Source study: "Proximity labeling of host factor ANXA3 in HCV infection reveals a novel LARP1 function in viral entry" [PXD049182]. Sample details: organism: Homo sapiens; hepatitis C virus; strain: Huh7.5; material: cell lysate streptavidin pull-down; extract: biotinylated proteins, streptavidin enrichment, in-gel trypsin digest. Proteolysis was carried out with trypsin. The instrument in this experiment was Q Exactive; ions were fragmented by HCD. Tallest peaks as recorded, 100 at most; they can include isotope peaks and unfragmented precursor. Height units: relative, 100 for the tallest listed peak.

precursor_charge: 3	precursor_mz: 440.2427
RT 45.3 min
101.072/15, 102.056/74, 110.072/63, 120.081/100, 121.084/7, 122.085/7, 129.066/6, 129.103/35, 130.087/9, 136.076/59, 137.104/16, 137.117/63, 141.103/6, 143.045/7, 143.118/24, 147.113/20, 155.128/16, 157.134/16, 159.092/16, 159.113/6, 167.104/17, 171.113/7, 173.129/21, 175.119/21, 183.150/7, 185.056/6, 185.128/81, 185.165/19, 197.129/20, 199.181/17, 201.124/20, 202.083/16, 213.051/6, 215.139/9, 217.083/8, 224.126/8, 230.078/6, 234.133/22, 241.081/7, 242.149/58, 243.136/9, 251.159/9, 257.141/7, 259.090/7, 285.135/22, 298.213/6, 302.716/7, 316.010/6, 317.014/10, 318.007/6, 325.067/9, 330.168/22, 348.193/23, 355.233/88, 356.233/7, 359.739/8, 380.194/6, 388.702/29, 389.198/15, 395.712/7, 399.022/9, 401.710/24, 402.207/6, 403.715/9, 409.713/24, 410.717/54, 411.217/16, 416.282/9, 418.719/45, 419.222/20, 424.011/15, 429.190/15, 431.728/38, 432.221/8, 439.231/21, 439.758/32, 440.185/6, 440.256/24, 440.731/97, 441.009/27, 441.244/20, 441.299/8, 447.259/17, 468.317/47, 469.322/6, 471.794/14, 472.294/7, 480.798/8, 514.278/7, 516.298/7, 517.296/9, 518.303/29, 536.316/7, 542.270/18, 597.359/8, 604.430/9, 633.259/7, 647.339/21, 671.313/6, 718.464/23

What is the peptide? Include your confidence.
{"NDEELNK(+8.01)LLGR(+10.01)": "99%"}

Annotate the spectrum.
102.056,immonium E
185.128,y1
202.083,a2
213.051,b2-NH3
230.078,b2
242.149,y2
302.716,y5++
355.233,y3
356.233,y3 isotope
359.739,y6++
416.282,y7++
468.317,y4
469.322,y4 isotope
471.794,y8-H2O++
472.294,y8-H2O++ isotope
480.798,y8++
536.316,y9-H2O++
604.430,y5
718.464,y6

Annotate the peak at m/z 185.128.
The peak at m/z 185.128 belongs to y1, i.e. the last residue (R), charge 1+.

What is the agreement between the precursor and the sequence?
Error +4.2 ppm vs. calculated m/z 440.2409.